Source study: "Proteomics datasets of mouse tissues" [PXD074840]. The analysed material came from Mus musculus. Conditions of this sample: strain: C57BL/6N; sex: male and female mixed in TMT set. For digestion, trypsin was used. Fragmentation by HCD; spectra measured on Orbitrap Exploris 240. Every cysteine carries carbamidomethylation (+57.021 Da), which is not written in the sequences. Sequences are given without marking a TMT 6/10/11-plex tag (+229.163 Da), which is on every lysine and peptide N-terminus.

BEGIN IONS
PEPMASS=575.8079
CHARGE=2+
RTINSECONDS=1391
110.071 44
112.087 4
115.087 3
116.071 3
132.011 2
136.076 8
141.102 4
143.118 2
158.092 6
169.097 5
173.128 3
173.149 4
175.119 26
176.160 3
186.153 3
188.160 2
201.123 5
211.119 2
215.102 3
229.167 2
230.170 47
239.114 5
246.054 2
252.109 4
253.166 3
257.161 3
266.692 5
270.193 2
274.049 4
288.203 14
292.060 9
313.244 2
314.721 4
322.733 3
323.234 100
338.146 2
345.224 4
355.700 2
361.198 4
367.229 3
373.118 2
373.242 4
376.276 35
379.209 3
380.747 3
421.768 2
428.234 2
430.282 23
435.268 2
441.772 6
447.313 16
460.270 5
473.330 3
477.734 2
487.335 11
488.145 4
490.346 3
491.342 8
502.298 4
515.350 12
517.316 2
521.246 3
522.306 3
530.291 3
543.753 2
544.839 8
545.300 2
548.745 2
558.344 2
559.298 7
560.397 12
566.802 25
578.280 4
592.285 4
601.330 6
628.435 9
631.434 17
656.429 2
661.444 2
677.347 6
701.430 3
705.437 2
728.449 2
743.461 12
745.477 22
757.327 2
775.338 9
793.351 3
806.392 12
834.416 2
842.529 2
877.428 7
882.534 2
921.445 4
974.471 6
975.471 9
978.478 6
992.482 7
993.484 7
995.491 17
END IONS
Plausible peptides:
* SCTVEAVR - 90%
PTMs: only the fixed ones
Chemical formula: C44[13C]4H84N13[15N]O16S
Calculated monoisotopic mass: 1149.6015 Da
Error: -0.2 ppm
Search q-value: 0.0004
Observed mass: 1149.601 Da
Peak identities: 175.119 y(1), 345.224 y(3), 834.416 y(7), 578.280 b(3), 677.347 b(4), 806.392 b(5), 877.428 b(6), 158.092 y(1)-NH3, 257.161 y(2)-NH3, 566.802 precursor-H2O(2+), 112.087 imm(R-NH3), 230.170 tag ion